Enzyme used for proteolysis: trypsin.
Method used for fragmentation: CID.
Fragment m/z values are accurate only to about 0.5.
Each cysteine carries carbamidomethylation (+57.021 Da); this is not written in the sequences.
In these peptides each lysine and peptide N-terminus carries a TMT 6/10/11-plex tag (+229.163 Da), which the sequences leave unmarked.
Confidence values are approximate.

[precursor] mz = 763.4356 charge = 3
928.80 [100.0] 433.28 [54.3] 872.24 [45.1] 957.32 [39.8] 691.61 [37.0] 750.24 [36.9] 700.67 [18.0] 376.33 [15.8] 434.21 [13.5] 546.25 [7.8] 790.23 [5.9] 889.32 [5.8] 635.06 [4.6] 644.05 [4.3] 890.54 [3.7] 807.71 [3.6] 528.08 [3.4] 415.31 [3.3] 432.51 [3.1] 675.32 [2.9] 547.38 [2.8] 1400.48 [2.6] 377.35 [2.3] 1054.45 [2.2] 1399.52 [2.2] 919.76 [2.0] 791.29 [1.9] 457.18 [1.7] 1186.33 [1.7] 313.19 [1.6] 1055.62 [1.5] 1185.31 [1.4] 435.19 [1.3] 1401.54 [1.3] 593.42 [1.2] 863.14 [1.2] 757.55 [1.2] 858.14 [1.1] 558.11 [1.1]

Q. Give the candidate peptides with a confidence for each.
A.
1) VDLQQQIMTIVDELGK: almost certain

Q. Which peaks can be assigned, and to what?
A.
mz,ion
376.33,y1
377.35,y1 13C
415.31,y2-H2O
433.28,y2
434.21,y2 13C
546.25,y3
547.38,y3 13C
644.05,b9++
675.32,y4
691.61,b10-H2O++
700.67,b10++
750.24,b11++
790.23,y5
791.29,y5 13C
807.71,b12++
872.24,b13++
889.32,y6
928.80,b14++
957.32,b15++
1054.45,b7
1055.62,b7 13C
1399.52,b10

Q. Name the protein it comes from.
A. Alpha-tubulin N-acetyltransferase 1 (Atat1, Q8K341), residues 37 to 52.